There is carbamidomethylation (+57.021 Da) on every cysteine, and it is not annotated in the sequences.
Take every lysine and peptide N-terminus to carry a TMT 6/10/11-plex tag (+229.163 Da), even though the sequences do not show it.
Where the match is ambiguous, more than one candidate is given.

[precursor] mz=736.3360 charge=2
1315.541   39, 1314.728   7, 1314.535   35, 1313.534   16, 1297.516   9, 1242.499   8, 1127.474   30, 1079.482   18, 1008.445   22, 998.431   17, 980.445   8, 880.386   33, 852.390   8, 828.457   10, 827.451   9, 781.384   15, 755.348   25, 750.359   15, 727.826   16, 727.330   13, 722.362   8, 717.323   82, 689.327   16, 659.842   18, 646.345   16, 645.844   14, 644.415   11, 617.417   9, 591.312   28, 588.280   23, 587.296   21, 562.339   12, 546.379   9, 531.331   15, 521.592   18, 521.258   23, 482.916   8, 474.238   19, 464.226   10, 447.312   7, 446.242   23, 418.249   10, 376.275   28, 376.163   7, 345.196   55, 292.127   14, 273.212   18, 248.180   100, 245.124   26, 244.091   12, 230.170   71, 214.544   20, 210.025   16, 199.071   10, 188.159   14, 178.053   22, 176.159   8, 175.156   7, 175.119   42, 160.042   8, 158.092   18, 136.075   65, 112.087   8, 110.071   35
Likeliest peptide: DENEYQAMSR
P(correct): 99%
Mods: only the fixed ones
Molecular formula: C57[13C]4H95N16[15N]O23S
Intensity explained: 50%
Bond coverage: 8 of 9
Neutral mass: 1470.657 Da
Order not shown by the fragments: M8-S9
What each peak is:
112.087,R-NH3 immonium
136.075,Y immonium
158.092,y(1)-NH3
175.119,y(1)
230.170,whole tag
244.091,int EN
245.124,y(2)-NH3
292.127,int YQ
345.196,b(1)
376.163,y(3)-NH3
446.242,a(2)
464.226,y(4)
474.238,b(2)
588.280,b(3)
689.327,a(4)
717.323,b(4)
727.330,prec-H2O²⁺
727.826,prec-NH3²⁺
755.348,y(6)
852.390,a(5)
880.386,b(5)
980.445,a(6)
998.431,y(8)
1008.445,b(6)
1079.482,b(7)
1127.474,y(9)
Probable co-eluting peptide: STLIHQGEK [z=2] - y(1) 376.275, b(2) 418.249, b(3) 531.331, y(3) 562.339, b(4) 644.415, y(5) 827.451

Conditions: The peptides result from digestion with trypsin.